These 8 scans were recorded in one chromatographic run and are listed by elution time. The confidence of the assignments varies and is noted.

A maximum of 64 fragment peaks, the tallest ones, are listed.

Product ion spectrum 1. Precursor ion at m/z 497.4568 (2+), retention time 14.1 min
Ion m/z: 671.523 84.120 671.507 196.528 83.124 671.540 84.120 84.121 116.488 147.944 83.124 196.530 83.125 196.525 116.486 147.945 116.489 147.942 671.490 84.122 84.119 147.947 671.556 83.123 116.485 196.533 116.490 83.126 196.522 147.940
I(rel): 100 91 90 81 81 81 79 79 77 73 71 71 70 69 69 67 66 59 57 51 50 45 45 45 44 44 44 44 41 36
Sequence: no peptide assigned

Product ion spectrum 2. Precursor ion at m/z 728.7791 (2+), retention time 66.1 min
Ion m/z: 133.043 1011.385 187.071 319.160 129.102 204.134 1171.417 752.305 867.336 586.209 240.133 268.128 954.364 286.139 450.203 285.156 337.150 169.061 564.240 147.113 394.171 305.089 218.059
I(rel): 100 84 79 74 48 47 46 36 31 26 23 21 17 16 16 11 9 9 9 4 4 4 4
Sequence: no confident match

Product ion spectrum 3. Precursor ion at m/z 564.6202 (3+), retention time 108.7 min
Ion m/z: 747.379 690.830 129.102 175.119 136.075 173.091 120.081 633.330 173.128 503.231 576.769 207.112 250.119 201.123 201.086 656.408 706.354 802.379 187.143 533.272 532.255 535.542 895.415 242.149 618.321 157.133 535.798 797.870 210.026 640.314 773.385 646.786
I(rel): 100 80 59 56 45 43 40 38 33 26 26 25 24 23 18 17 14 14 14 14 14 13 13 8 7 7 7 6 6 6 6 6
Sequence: no confident match

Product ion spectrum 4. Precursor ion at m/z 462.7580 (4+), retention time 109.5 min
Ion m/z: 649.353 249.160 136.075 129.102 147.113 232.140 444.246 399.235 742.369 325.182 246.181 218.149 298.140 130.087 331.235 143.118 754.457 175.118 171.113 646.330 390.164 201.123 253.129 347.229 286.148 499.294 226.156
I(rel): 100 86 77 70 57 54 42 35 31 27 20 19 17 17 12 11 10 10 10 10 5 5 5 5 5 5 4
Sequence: not identified

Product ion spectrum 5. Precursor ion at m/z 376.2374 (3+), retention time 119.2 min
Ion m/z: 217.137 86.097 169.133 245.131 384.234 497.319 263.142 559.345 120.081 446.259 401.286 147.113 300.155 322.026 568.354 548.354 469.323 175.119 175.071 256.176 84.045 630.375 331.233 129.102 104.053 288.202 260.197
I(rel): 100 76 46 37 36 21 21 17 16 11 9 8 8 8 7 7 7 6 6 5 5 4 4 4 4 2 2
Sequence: RVQLALDALK
Chance of being right: 0.99
Mods: none
Fragment matches:
* 147.113 = y1+
* 260.197 = y2+
* 331.233 = y3+
* 446.259 = y4+
* 559.345 = y5+
* 630.375 = y6+
* 256.176 = b2+
* 384.234 = b3+
* 497.319 = b4+
* 568.354 = b5+
* 129.102 = y1-H2O+
* 120.081 = b2-NH3++
* 469.323 = a4+
* 300.155 = int(ALD)
* 84.045 = Q-NH3 immonium
* 86.097 = L/I immonium

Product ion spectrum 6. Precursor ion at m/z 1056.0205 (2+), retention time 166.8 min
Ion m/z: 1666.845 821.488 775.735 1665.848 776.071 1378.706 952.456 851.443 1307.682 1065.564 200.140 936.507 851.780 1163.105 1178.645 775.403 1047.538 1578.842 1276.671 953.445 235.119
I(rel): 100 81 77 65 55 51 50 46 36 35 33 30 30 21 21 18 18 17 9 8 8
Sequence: unknown

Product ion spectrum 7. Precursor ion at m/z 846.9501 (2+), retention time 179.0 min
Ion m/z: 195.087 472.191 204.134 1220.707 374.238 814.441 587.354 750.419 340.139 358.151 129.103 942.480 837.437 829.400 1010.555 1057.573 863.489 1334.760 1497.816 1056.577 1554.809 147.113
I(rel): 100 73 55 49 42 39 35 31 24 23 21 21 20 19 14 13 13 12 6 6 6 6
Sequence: none found

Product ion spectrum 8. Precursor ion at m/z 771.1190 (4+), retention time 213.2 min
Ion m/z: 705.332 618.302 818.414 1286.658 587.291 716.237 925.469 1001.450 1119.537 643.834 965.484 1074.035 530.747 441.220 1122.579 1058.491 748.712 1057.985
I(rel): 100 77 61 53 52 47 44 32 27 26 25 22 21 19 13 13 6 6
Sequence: none found

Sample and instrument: The sample analysed here came from Pseudomonas putida KT2440. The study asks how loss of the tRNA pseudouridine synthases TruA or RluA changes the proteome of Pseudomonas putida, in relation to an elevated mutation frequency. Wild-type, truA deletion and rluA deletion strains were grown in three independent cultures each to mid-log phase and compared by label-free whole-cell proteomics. Sample conditions: strain: PaW85 (KT2440 isogenic); material: whole cells; genotype: truA deletion; medium: M9 glucose + casamino acids; time: mid-log phase. The sample was digested using trypsin. Run on LTQ Orbitrap XL.